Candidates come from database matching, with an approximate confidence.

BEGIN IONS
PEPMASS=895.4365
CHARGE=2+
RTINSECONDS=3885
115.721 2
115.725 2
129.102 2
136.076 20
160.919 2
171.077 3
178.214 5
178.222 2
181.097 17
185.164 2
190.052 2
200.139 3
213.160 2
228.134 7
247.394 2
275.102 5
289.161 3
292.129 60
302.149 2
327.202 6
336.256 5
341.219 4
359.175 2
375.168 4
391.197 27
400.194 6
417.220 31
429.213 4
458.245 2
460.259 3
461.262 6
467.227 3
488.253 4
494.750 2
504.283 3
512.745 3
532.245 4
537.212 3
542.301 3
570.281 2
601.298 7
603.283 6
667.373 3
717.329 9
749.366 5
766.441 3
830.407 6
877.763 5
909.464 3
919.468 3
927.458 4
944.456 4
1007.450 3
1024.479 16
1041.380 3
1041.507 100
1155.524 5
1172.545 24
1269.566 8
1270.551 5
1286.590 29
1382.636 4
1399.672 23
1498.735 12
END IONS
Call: YQVLNMPNLNADQRN
Certainty: high
Alternative assignments: none found
Modifications: none
Chemical formula: C75H120N24O25S
Monoisotopic mass: 1788.8577 Da
Intensity explained: 80%
Cleavages seen: 12 of 14
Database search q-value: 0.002
Precursor neutral mass: 1788.858 Da
Order not fixed by the main ion series: Y1-Q2, R14-N15
Identified fragments:
mz,ion
136.076,imm. Y
185.164,internal VL-CO
200.139,internal QV-CO
213.160,internal VL
228.134,internal QV
275.102,b2-NH3
289.161,y2
292.129,b2
327.202,internal VLN
341.219,internal QVL
359.175,internal LNM
391.197,b3
400.194,y3-NH3
417.220,y3
458.245,internal VLNM
504.283,b4
512.745,y9-NH3++
532.245,y4
601.298,b5-NH3
603.283,y5
717.329,y6
749.366,b6
830.407,y7
944.456,y8
1024.479,y9-NH3
1041.507,y9
1155.524,y10-NH3
1172.545,y10
1269.566,y11-NH3
1286.590,y11
1382.636,y12-NH3
1399.672,y12
1498.735,y13

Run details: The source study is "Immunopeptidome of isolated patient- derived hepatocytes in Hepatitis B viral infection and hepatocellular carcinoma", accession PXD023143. Species of origin: Homo sapiens. Recorded for this sample: extract: HLA-I bound peptides (immunoprecipitation). Enzyme field: none; sample not digested. MS instrument: Orbitrap Fusion Lumos | fragmentation: HCD.